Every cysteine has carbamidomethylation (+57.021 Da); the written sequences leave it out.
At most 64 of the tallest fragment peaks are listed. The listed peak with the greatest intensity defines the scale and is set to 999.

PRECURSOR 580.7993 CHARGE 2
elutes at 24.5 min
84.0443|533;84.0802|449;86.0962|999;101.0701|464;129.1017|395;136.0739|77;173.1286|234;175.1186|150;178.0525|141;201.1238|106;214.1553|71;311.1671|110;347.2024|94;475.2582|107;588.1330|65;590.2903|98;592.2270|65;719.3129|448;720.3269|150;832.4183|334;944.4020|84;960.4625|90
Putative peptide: LSQLEDQATR
Confidence: 99%
Calculated mass: 1159.5833 Da
Precursor mass error: +0.6 ppm
Bond coverage: 6 of 9
Species: Mus musculus
Residues the ladder does not order: L1-S2, L4-E5, A8-T9
Ion assignments: 175.1186 (y1), 347.2024 (y3), 475.2582 (y4), 590.2903 (y5), 832.4183 (y7), 960.4625 (y8), 201.1238 (b2), 311.1671 (b3-H2O), 173.1286 (a2), 84.0443 (imm E-H2O), 86.0962 (imm L/I), 101.0701 (imm Q)

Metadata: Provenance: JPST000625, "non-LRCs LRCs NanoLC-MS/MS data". In terms of species, the sample is from Mus musculus. Sample conditions: material: neural progenitor cells (CD133+CD24–), lateral ganglionic eminence; genotype: Tet-on H2B-GFP transgenic; treatment: doxycycline pulse at E9.5; time: embryonic day 17.5. Protein digestion was performed with trypsin. Instrument used: Q Exactive.